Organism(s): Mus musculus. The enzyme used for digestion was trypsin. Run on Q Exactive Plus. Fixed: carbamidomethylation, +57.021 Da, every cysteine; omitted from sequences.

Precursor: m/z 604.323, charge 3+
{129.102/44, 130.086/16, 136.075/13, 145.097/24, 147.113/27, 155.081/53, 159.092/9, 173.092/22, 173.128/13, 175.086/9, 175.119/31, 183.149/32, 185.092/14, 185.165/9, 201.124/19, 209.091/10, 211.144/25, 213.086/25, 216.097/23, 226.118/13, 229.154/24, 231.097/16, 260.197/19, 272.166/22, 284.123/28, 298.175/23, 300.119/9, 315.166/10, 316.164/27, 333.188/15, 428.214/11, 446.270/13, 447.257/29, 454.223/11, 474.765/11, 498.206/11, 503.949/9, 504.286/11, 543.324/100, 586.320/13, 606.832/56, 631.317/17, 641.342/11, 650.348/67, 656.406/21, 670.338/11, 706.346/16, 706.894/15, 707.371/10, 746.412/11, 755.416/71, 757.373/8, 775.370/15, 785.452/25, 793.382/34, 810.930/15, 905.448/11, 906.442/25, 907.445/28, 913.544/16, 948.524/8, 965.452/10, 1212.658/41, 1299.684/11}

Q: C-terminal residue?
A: Arginine (R).

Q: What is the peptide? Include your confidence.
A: ATEPLSPSDKELPLASR - 99%

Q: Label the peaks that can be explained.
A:
m/z 145.097: a2
m/z 155.081: b2-H2O
m/z 173.092: b2
m/z 173.128: int(LS-CO)
m/z 175.119: y1
m/z 183.149: int(PL-CO)
m/z 185.092: int(SP)
m/z 201.124: int(LS)
m/z 211.144: int(PL)
m/z 213.086: int(TE-H2O)
m/z 231.097: int(TE)
m/z 272.166: y5^2+
m/z 284.123: b3-H2O
m/z 298.175: int(PLS)
m/z 300.119: int(PSD)
m/z 316.164: y3-NH3
m/z 333.188: y3
m/z 428.214: int(PSDK)
m/z 446.270: y4
m/z 503.949: y14^3+
m/z 504.286: y14^3+ 13C
m/z 543.324: y5
m/z 606.832: y11^2+
m/z 641.342: y12-H2O^2+
m/z 650.348: y12^2+
m/z 656.406: y6
m/z 670.338: int(PSDKEL)
m/z 706.894: y13^2+
m/z 746.412: y14-H2O^2+
m/z 755.416: y14^2+
m/z 785.452: y7
m/z 810.930: y15-H2O^2+
m/z 913.544: y8
m/z 1212.658: y11
m/z 1299.684: y12